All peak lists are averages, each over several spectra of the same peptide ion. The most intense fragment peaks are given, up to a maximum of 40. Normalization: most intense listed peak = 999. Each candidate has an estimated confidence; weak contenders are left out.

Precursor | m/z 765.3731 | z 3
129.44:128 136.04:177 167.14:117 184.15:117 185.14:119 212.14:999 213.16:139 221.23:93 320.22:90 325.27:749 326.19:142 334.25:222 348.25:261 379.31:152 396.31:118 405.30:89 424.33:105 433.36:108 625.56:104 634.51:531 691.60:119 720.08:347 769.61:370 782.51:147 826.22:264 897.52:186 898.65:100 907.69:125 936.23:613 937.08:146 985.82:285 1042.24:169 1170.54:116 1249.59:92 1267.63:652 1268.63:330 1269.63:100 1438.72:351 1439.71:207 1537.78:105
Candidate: PNLVGYLVGNPGTDDRYDSGGK (very high)
Modified residues: none | Molecular formula: C99H152N28O35 | Theoretical neutral mass: 2293.0975 Da | Backbone bonds with an ion: 11 of 21
Peak identities: 136.04 (imm Y), 184.15 (a2), 212.14 (b2), 325.27 (b3), 348.25 (y4), 379.31 (b7 2+), 396.31 (a4), 424.33 (b4), 625.56 (y12-H2O 2+), 634.51 (y12 2+), 691.60 (y13 2+), 720.08 (y14 2+), 769.61 (y15 2+), 782.51 (y7), 826.22 (y16 2+ or b16-H2O 2+), 897.52 (y8), 898.65 (y8 isotope), 907.69 (y17 2+ or b17-H2O 2+), 936.23 (y18 2+), 985.82 (y19 2+), 1042.24 (y20 2+), 1170.54 (y11), 1249.59 (y12-H2O), 1267.63 (y12), 1268.63 (y12 isotope), 1438.72 (y14), 1439.71 (y14 isotope), 1537.78 (y15)

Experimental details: Sample species: Zea mays. Ions fragmented via HCD. Fragment masses are of low resolution, good to about 0.5 m/z.